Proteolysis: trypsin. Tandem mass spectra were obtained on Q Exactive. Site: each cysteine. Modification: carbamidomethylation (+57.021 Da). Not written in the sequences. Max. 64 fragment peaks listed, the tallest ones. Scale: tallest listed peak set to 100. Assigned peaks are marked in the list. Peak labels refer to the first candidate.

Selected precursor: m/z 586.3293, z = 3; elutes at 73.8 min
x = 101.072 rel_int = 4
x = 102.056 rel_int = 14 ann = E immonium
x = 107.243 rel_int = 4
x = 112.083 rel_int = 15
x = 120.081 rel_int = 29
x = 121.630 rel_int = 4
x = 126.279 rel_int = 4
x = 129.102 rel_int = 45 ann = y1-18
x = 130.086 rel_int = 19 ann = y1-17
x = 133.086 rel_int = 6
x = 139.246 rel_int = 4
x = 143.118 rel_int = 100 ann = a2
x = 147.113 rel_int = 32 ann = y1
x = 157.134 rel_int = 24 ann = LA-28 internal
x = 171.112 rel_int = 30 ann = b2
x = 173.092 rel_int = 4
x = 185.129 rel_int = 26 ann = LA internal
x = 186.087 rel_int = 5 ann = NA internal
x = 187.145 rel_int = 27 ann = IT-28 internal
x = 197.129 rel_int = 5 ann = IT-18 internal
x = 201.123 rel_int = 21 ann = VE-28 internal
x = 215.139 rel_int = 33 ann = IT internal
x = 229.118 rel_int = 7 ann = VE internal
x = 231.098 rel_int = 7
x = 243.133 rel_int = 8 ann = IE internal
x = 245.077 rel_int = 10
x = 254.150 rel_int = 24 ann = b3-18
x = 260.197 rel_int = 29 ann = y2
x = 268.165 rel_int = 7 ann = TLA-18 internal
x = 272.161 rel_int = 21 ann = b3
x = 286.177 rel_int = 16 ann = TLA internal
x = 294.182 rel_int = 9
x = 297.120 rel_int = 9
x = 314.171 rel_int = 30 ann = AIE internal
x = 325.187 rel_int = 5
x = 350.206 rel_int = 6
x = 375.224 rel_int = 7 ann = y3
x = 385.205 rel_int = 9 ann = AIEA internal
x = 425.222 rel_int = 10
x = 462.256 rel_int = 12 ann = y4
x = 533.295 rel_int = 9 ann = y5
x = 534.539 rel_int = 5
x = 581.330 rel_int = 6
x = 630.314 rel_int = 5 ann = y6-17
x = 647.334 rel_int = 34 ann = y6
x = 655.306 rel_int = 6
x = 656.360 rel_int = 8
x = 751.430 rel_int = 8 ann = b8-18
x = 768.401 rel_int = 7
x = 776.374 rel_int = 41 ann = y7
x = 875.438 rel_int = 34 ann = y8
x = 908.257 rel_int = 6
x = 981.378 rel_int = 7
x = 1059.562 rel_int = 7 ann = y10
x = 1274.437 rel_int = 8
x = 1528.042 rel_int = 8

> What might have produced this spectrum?
* GITLAIEAIVENASDIK 99%

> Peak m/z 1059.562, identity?
The ion observed at m/z 1059.562 is y10. It represents the last 10 residues (AIVENASDIK), charge 1+.

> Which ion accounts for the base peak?
The peak at m/z 143.118 is assigned to a2, which represents the first 2 residues (GI), charge 1+, minus CO.

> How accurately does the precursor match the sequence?
Calc. m/z 586.3279, error +2.4 ppm.